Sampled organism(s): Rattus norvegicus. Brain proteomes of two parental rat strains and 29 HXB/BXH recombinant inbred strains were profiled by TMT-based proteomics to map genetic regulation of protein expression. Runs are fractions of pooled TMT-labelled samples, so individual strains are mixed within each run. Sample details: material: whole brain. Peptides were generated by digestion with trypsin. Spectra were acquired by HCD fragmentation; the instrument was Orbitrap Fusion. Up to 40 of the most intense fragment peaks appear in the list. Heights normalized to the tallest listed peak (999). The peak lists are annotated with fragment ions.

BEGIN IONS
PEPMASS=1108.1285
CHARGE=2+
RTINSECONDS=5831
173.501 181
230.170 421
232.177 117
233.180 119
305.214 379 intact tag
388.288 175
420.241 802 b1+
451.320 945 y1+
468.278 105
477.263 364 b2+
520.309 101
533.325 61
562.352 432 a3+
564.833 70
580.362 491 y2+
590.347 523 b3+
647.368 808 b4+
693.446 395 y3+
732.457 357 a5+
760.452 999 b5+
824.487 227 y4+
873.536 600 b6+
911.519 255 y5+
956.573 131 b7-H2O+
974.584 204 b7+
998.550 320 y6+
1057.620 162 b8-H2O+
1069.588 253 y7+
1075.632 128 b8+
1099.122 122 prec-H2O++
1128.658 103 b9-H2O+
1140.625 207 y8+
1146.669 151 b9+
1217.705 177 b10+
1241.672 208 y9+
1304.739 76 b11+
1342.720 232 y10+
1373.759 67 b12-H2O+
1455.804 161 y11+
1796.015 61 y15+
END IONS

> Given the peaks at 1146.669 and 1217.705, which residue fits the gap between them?
Peak-to-peak difference 71.036; matches alanine (A), residue mass 71.037.

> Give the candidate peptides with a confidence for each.
[TMTpro]-DGLGILTTAASSMLEK[TMTpro]
Chance of being right: 99%
Could also be: n/a

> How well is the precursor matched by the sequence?
The deviation from the calculated m/z of 1108.1286 is -0.1 ppm.

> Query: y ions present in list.
y1, y2, y3, y4, y5, y6, y7, y8, y9, y10, y11 and y15.

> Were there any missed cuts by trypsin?
None present.